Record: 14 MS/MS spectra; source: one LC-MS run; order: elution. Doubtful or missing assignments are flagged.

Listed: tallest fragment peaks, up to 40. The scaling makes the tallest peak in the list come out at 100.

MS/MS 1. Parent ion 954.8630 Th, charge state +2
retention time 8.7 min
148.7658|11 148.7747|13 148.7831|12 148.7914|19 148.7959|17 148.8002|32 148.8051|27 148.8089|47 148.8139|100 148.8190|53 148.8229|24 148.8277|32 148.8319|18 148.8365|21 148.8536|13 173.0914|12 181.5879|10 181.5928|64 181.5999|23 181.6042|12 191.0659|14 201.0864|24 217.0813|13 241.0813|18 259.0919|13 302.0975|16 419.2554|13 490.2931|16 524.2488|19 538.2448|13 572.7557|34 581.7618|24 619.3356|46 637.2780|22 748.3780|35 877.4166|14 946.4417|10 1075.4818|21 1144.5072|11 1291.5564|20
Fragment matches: 191.0659 -> y2; 419.2554 -> b1; 490.2931 -> b2; 619.3356 -> b3; 748.3780 -> b4; 877.4166 -> b5; 302.0975 -> y3-H2O; 946.4417 -> b6-H3PO4; 1075.4818 -> b7-H3PO4; 1291.5564 -> b9-H3PO4
Putative IDs:
* [TMTpro]-NAEEES[Phospho]ESEAEEGD (confidence 0.95)
Monoisotopic mass: 1907.7118 Da
Explained intensity: 22%
Protein: eIF5-mimic protein 2 (Bzw1, Q9CQC6)
Measured neutral mass: 1907.711 Da

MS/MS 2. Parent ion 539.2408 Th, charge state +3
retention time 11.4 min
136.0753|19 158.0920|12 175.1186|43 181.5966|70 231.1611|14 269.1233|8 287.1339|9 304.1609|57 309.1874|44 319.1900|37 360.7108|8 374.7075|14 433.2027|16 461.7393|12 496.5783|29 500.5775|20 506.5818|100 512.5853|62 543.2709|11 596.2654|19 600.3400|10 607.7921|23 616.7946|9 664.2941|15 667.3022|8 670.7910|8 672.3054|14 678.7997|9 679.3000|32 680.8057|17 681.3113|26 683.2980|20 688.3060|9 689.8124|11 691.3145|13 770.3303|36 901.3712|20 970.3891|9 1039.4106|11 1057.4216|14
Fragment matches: 175.1186 -> y1; 304.1609 -> y2; 433.2027 -> y3; 596.2654 -> y4; 683.2980 -> y5; 770.3303 -> y6; 901.3712 -> y7; 231.1611 -> b1(2+); 158.0920 -> y1-NH3; 287.1339 -> y2-NH3; 970.3891 -> y8-H3PO4; 1057.4216 -> y9-H3PO4; 309.1874 -> b3-H3PO4(2+); 374.7075 -> b4-H3PO4(2+); 461.7393 -> b6-H3PO4(2+); 543.2709 -> b7-H3PO4(2+); 607.7921 -> b8-H3PO4(2+); 506.5818 -> parent-H3PO4(3+); 136.0753 -> imm. Y
Putative IDs:
* [TMTpro]-RSS[Phospho]MSSYEER (confidence 0.90)
* [TMTpro]-RS[Phospho]SMSSYEER (confidence 0.05)
Localization is not certain.
Monoisotopic mass: 1614.7034 Da
Explained intensity: 54%
Protein: Fasciculation and elongation protein zeta-2 (Fez2, Q6TYB5)
Measured neutral mass: 1614.701 Da

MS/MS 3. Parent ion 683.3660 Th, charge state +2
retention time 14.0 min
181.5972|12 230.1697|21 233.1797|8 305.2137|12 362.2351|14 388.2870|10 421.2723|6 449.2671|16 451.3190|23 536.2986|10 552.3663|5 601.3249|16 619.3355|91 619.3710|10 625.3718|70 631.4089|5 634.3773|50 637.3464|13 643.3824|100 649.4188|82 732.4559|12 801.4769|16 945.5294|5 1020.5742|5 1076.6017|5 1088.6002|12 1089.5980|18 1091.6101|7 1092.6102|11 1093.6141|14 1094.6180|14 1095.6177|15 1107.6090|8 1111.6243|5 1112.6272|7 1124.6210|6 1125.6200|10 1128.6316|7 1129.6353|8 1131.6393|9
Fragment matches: 451.3190 -> y1; 552.3663 -> y2; 649.4188 -> y3; 362.2351 -> b1; 449.2671 -> b2; 536.2986 -> b3; 631.4089 -> y3-H2O; 732.4559 -> y4-H3PO4; 619.3355 -> b4-H3PO4; 421.2723 -> a2; 634.3773 -> parent-H3PO4(2+); 305.2137 -> whole tag
Putative IDs:
* [TMTpro]-GSST[Phospho]PTK[TMTpro] (confidence 0.98)
Monoisotopic mass: 1364.7198 Da
Explained intensity: 42%
Protein: C-Jun-amino-terminal kinase-interacting protein 4 (Spag9, Q58A65)
Measured neutral mass: 1364.717 Da

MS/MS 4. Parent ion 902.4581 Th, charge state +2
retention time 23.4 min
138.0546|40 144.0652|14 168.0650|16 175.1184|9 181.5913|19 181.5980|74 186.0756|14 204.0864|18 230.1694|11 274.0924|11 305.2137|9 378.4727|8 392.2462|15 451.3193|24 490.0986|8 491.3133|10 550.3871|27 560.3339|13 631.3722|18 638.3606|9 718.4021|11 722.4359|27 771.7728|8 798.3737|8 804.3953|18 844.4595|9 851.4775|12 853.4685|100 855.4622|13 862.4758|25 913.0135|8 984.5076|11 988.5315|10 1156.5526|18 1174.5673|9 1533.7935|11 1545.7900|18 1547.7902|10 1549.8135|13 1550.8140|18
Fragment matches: 451.3193 -> y1; 550.3871 -> y2; 722.4359 -> y4; 851.4775 -> y5; 988.5315 -> y6; 392.2462 -> b1; 491.3133 -> b2; 560.3339 -> b3-H3PO4; 631.3722 -> b4-H3PO4; 718.4021 -> b5-H3PO4; 798.3737 -> b5-H2O; 855.4622 -> b6-H3PO4; 984.5076 -> b7-H3PO4; 1156.5526 -> b9-H3PO4; 853.4685 -> parent-H3PO4(2+); 305.2137 -> whole tag
Putative IDs:
* [TMTpro]-SVS[Phospho]ASHEGDVK[TMTpro] (confidence 0.98)
Monoisotopic mass: 1802.9061 Da
Explained intensity: 45%
Protein: Delta(14)-sterol reductase LBR (Lbr, Q3U9G9)
Measured neutral mass: 1802.902 Da

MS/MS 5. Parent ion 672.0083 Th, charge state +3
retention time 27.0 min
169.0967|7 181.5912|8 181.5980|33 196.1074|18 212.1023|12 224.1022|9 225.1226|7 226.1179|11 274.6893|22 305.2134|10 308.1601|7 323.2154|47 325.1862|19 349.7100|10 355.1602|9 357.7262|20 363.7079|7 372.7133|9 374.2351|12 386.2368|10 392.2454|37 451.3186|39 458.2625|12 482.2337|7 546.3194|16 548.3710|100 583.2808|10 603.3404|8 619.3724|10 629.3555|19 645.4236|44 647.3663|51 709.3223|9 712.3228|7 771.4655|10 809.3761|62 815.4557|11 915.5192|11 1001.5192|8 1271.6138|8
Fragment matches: 451.3186 -> y1; 548.3710 -> y2; 274.6893 -> y2(2+); 645.4236 -> y3; 323.2154 -> y3(2+); 392.2454 -> b1; 546.3194 -> b3; 647.3663 -> b4; 815.4557 -> b6; 1001.5192 -> b8; 357.7262 -> y4-H3PO4(2+); 771.4655 -> y5-H3PO4; 386.2368 -> y5-H3PO4(2+); 915.5192 -> y7-H3PO4; 458.2625 -> y7-H3PO4(2+); 629.3555 -> b4-H2O; 1271.6138 -> b12-H3PO4; 619.3724 -> a4; 169.0967 -> internal-PA; 226.1179 -> internal-PAG; 355.1602 -> internal-PAGE; 305.2134 -> whole tag
Putative IDs:
* [TMTpro]-SPGTPAGEGSGS[Phospho]PPK[TMTpro] (confidence 0.98)
Monoisotopic mass: 2013.0065 Da
Explained intensity: 67%
Protein: Alpha-adducin (Add1, Q9QYC0)
Measured neutral mass: 2013.003 Da

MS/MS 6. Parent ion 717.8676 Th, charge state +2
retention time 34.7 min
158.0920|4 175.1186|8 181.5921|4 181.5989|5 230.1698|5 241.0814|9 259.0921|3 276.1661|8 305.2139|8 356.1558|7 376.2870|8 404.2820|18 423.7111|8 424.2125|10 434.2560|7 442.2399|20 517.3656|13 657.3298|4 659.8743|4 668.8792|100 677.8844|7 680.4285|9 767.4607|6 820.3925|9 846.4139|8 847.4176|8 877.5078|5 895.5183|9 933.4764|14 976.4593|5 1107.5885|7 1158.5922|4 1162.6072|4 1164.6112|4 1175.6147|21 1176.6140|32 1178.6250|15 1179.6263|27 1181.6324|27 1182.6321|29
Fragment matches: 175.1186 -> y1; 276.1661 -> y2; 404.2820 -> b1; 517.3656 -> b2; 680.4285 -> b3; 767.4607 -> b4; 895.5183 -> b5; 158.0920 -> y1-NH3; 442.2399 -> y4-H3PO4; 657.3298 -> y6-H3PO4; 820.3925 -> y7-H3PO4; 933.4764 -> y8-H3PO4; 877.5078 -> b5-H2O; 376.2870 -> a1; 668.8792 -> parent-H3PO4(2+); 305.2139 -> whole tag
Putative IDs:
* [TMTpro]-VIYSQPS[Phospho]TR (confidence 0.98)
Monoisotopic mass: 1433.7240 Da
Explained intensity: 48%
Protein: Junctional adhesion molecule A (F11r, O88792)
Measured neutral mass: 1433.721 Da

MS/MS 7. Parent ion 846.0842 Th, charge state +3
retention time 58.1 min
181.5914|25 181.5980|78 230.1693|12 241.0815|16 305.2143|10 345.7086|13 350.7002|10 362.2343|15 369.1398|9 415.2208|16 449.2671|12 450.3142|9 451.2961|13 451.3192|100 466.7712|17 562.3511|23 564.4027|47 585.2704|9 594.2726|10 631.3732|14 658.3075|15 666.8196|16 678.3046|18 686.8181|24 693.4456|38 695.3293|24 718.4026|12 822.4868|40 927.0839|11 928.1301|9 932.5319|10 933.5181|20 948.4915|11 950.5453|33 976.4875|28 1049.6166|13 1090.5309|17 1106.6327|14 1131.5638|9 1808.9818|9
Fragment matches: 451.3192 -> y1; 564.4027 -> y2; 693.4456 -> y3; 822.4868 -> y4; 950.5453 -> y5; 1049.6166 -> y6; 1106.6327 -> y7; 362.2343 -> b1; 449.2671 -> b2; 562.3511 -> b3; 932.5319 -> y5-H2O; 933.5181 -> y5-NH3; 466.7712 -> y5-H2O(2+); 631.3732 -> b4-H3PO4; 718.4026 -> b5-H3PO4; 976.4875 -> b7-H3PO4; 1090.5309 -> b8-H3PO4; 305.2143 -> whole tag
Putative IDs:
* [TMTpro]-GSLS[Phospho]SEENNQGVQEELK[TMTpro] (confidence 0.65)
* [TMTpro]-GSLSS[Phospho]EENNQGVQEELK[TMTpro] (confidence 0.30)
Localization is not certain.
Protein: Rab effector MyRIP (Myrip, Q8K3I4)
Measured neutral mass: 2535.231 Da

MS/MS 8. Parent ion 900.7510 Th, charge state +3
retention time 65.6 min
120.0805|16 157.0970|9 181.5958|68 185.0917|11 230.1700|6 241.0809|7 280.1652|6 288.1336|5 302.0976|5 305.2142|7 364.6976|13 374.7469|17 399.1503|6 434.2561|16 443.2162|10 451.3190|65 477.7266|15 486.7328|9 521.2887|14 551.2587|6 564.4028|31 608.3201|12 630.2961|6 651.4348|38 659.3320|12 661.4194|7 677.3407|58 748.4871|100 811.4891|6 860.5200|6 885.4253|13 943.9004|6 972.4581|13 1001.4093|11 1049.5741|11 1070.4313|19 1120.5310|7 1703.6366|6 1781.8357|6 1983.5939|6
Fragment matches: 451.3190 -> y1; 564.4028 -> y2; 651.4348 -> y3; 748.4871 -> y4; 374.7469 -> y4(2+); 1049.5741 -> y7; 434.2561 -> b1; 521.2887 -> b2; 608.3201 -> b3; 1001.4093 -> b6; 677.3407 -> b4-H3PO4; 1070.4313 -> b7-H2O; 157.0970 -> internal-PS-CO; 185.0917 -> internal-PS; 302.0976 -> internal-EGD; 399.1503 -> internal-GDEP; 120.0805 -> imm. F; 305.2142 -> whole tag
Putative IDs:
* [TMTpro]-ESSS[Phospho]PESFGTEEGDEPSLK[TMTpro] (confidence 0.98)
Monoisotopic mass: 2699.2348 Da
Explained intensity: 65%
Protein: E3 ubiquitin-protein ligase MGRN1 (Mgrn1, Q9D074)
Measured neutral mass: 2699.231 Da

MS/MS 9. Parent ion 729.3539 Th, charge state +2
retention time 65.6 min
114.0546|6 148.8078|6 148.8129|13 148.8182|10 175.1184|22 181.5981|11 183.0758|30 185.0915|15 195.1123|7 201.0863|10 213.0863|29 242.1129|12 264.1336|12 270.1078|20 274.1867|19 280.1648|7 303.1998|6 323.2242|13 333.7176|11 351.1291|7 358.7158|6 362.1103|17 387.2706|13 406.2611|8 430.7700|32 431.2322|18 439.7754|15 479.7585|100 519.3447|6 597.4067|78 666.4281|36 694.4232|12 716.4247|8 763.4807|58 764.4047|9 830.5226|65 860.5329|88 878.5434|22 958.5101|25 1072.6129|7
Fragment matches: 175.1184 -> y1; 274.1867 -> y2; 387.2706 -> y3; 597.4067 -> y5; 764.4047 -> y6; 431.2322 -> y7(2+); 958.5101 -> y8; 479.7585 -> y8(2+); 114.0546 -> b1; 201.0863 -> b2; 666.4281 -> y6-H3PO4; 333.7176 -> y6-H3PO4(2+); 763.4807 -> y7-H3PO4; 860.5329 -> y8-H3PO4; 430.7700 -> y8-H3PO4(2+); 1072.6129 -> y10-H3PO4; 183.0758 -> b2-H2O; 270.1078 -> b3-H2O; 185.0915 -> internal-SP; 195.1123 -> internal-PP; 213.0863 -> internal-PD; 362.1103 -> internal-PPS[Phospho]
Putative IDs:
* [Acetyl]-ASSPDPPS[Phospho]PLLVR (confidence 0.99)
Monoisotopic mass: 1456.6963 Da
Explained intensity: 73%
Measured neutral mass: 1456.693 Da

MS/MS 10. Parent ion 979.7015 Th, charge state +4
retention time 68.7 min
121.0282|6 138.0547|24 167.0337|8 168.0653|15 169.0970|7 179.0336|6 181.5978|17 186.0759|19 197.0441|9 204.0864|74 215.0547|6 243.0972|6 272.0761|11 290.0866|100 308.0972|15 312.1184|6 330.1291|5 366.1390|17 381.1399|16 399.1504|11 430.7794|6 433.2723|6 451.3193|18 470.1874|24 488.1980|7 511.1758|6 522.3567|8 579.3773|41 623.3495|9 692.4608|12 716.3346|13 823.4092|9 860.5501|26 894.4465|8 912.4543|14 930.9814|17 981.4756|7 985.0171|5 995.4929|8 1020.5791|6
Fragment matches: 451.3193 -> y1; 522.3567 -> y2; 579.3773 -> y3; 692.4608 -> y4; 860.5501 -> y6; 430.7794 -> y6(2+); 1020.5791 -> y7; 623.3495 -> y10(2+); 243.0972 -> b2; 330.1291 -> b3; 488.1980 -> b5; 985.0171 -> y20-NH3(2+); 312.1184 -> b3-H2O; 399.1504 -> b4-H2O; 470.1874 -> b5-H2O
Putative IDs:
* [Acetyl]-AESSAATQS[Phospho]PSVSSSSSGAEPSALGGGGGSPGAC[Carbamidomethyl]PALGAK[TMTpro] (confidence 0.60)
* [Acetyl]-AESSAATQSPSVSSSSSGAEPSALGGGGGS[Phospho]PGAC[Carbamidomethyl]PALGAK[TMTpro] (confidence 0.05)
* [Acetyl]-AESSAAT[Phospho]QSPSVSSSSSGAEPSALGGGGGSPGAC[Carbamidomethyl]PALGAK[TMTpro] (confidence 0.05)
Localization is not certain.
Measured neutral mass: 3914.777 Da

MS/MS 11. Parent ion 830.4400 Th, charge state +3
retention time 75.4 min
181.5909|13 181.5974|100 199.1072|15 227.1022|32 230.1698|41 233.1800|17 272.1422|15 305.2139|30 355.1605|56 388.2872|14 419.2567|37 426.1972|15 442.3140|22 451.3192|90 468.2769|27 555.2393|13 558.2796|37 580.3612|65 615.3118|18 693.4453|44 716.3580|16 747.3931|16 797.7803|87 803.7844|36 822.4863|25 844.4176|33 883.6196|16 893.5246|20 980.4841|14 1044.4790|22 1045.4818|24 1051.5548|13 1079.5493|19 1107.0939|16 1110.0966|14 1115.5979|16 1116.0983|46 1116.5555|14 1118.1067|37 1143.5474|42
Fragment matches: 451.3192 -> y1; 883.6196 -> y2; 442.3140 -> y2(2+); 419.2567 -> b1; 747.3931 -> b5-H3PO4; 797.7803 -> parent-H3PO4(3+); 305.2139 -> whole tag
Putative IDs:
* [TMTpro]-NAS[Phospho]TSFQELEDK[TMTpro]K[TMTpro] (confidence 0.45)
* [TMTpro]-NAST[Phospho]SFQELEDK[TMTpro]K[TMTpro] (confidence 0.25)
* [TMTpro]-NASTS[Phospho]FQELEDK[TMTpro]K[TMTpro] (confidence 0.20)
Localization is not certain.
Protein: DnaJ homolog subfamily C member 2 (Dnajc2, P54103)
Measured neutral mass: 2488.298 Da

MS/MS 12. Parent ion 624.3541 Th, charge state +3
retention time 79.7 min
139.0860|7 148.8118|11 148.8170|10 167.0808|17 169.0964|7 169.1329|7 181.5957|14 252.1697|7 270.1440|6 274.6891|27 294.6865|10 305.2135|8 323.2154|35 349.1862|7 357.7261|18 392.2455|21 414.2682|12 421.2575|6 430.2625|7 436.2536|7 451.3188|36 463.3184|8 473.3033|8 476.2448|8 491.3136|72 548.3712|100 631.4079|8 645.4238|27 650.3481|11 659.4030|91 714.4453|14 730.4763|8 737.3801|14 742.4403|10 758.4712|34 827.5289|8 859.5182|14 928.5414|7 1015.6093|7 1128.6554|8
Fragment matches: 451.3188 -> y1; 548.3712 -> y2; 274.6891 -> y2(2+); 645.4238 -> y3; 323.2154 -> y3(2+); 392.2455 -> b1; 491.3136 -> b2; 659.4030 -> b4; 758.4712 -> b5; 859.5182 -> b6; 714.4453 -> y4-H3PO4; 357.7261 -> y4-H3PO4(2+); 827.5289 -> y5-H3PO4; 414.2682 -> y5-H3PO4(2+); 1015.6093 -> y7-H3PO4; 473.3033 -> b2-H2O; 928.5414 -> b7-H2O; 1128.6554 -> b9-H3PO4; 463.3184 -> a2; 631.4079 -> a4; 730.4763 -> a5; 169.0964 -> internal-PA; 305.2135 -> whole tag
Putative IDs:
* [TMTpro]-SVPAVTSLS[Phospho]PPK[TMTpro] (confidence 0.99)
Monoisotopic mass: 1870.0462 Da
Explained intensity: 78%
Protein: Nascent polypeptide-associated complex subunit alpha, muscle-specific form (Naca, P70670)
Measured neutral mass: 1870.040 Da

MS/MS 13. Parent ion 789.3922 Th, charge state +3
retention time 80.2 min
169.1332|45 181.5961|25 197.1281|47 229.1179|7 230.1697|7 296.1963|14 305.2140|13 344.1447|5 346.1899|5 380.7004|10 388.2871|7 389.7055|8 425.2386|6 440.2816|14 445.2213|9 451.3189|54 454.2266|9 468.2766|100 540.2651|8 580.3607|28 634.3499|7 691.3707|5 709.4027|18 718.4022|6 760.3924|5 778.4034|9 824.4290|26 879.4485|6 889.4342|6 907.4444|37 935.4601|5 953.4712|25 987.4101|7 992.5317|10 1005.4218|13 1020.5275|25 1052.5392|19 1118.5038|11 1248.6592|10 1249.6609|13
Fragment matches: 451.3189 -> y1; 580.3607 -> y2; 709.4027 -> y3; 824.4290 -> y4; 953.4712 -> y5; 1052.5392 -> y6; 1248.6592 -> y8; 468.2766 -> b1; 1005.4218 -> b6; 1118.5038 -> b7; 935.4601 -> y5-H2O; 634.3499 -> b3-H3PO4; 691.3707 -> b4-H3PO4; 778.4034 -> b5-H3PO4; 907.4444 -> b6-H3PO4; 987.4101 -> b6-H2O; 1020.5275 -> b7-H3PO4; 440.2816 -> a1; 169.1332 -> internal-PV-CO; 197.1281 -> internal-PV; 229.1179 -> internal-VE; 296.1963 -> internal-PVV; 344.1447 -> internal-VED; 425.2386 -> internal-PVVE; 540.2651 -> internal-PVVED; 305.2140 -> whole tag; 1249.6609 -> y8 iso1
Putative IDs:
* [TMTpro]-YPS[Phospho]GSEIPVVEDEEK[TMTpro] (confidence 0.98)
Monoisotopic mass: 2365.1587 Da
Explained intensity: 83%
Protein: Supervillin (Svil, Q8K4L3)
Measured neutral mass: 2365.155 Da

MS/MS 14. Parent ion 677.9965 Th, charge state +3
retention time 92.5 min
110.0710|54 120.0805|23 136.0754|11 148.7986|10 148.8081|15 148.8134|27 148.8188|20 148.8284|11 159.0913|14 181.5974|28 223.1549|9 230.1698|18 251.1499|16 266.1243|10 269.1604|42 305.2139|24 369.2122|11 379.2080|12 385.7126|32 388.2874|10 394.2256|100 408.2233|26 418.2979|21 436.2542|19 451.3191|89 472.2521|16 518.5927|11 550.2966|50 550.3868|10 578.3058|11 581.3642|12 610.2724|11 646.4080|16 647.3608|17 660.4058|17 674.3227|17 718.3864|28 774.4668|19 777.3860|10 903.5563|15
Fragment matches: 269.1604 -> y2; 647.3608 -> y5; 436.2542 -> b1; 550.2966 -> b2; 251.1499 -> y2-H2O; 718.3864 -> b4-H3PO4; 379.2080 -> internal-HQL; 110.0710 -> imm. H; 159.0913 -> imm. W; 305.2139 -> whole tag
Putative IDs:
* [TMTpro]-MNVS[Phospho]PQTGWHQLHL (confidence 0.90)
Monoisotopic mass: 2030.9722 Da
Explained intensity: 30%
Protein: Isoform 2 of Chromatin modification-related protein MEAF6 (Meaf6, Q2VPQ9-2)
Measured neutral mass: 2030.968 Da

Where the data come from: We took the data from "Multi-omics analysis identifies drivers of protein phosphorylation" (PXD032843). organism=Mus musculus. Recorded for this sample: strain: Collaborative Cross strains (mixed in multiplex); material: heart; treatment: fasted 6 hours; extract: Fe-NTA phosphopeptide enrichment; multiplexed samples: male and female mice of 58 Collaborative Cross strains plus pooled reference. The digest was prepared with trypsin. Fragmentation was carried out by HCD.